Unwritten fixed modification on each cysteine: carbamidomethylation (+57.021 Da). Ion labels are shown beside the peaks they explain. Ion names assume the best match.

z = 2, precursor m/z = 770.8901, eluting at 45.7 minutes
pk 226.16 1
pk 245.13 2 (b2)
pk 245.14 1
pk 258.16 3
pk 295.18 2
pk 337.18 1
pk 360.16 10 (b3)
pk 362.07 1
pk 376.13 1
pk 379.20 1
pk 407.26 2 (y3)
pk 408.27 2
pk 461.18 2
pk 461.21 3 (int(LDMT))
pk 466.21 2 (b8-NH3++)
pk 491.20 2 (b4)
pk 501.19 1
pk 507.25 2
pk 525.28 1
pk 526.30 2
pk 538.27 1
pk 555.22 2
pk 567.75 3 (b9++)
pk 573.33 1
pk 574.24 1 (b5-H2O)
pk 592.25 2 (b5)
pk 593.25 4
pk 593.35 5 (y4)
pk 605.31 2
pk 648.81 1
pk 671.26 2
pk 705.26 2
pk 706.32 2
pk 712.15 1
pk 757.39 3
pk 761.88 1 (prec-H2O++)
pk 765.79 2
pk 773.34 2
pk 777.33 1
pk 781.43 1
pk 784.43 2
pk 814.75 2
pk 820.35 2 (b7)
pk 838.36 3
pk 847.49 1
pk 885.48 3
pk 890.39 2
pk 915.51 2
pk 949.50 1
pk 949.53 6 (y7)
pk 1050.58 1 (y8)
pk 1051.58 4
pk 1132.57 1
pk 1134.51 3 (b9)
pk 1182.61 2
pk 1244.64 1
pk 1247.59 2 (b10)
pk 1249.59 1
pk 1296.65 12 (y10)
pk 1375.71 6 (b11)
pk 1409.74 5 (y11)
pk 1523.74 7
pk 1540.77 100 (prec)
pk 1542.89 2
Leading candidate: MLDMTNNKWIKF
Confidence: firm, 99%
Calculated monoisotopic mass: 1539.7578 Da
Mass error: +5.1 ppm
Matched intensity: 67%
Cleavages seen: 10 of 11
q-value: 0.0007
Precursor neutral mass: 1539.766 Da
Stretches of unproven order: none

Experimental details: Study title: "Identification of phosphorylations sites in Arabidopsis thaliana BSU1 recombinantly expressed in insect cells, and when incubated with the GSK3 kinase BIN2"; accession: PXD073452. Sample source (organism): Arabidopsis thaliana. The study maps in vitro phosphorylation sites of the Arabidopsis phosphatase BSU1 (Kelch domain, phosphatase domain and full-length protein) expressed in baculovirus-infected insect cells. The proteins were analysed alone (control) or after incubation with the GSK3 kinase BIN2 expressed in E. coli, with ATP and MgCl2. The proteins were cleaved with chymotrypsin.